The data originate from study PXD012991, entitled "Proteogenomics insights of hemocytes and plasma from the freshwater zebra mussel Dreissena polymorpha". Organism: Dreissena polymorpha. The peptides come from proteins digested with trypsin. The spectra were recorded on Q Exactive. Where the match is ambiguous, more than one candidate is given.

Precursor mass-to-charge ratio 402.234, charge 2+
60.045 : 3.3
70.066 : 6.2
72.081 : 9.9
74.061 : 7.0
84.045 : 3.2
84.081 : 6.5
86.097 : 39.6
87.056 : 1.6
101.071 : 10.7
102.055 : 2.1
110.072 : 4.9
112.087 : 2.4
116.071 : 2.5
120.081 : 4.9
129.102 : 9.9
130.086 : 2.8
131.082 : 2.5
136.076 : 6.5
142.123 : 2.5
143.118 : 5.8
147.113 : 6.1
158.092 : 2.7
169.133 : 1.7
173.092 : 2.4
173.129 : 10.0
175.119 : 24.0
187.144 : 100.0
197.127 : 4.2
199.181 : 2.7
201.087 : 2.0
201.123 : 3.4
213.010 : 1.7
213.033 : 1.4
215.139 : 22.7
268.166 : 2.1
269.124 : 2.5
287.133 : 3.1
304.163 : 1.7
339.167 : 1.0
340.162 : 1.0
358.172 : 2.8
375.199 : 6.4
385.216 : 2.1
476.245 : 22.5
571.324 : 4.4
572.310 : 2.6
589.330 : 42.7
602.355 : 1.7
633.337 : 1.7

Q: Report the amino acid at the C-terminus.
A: R (arginine).

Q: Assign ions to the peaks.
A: a1+ (74.06); E-H2O immonium (84.05); L/I immonium (86.10); E immonium (102.06); R-NH3 immonium (112.09); y1-NH3+ (158.09); internal TA (173.09); y1+ (175.12); a2+ (187.14); b2-H2O+ (197.13); internal AE (201.09); b2+ (215.14); y2-NH3+ (287.13); y2+ (304.16); y3-NH3+ (358.17); y3+ (375.20); y4+ (476.25); y5-H2O+ (571.32); y5-NH3+ (572.31); y5+ (589.33)

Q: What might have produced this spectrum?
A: {"TLLTAER": "99%"}

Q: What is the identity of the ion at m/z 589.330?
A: m/z 589.330 is identified as y5+, representing the last 5 residues (LTAER), charge 1+.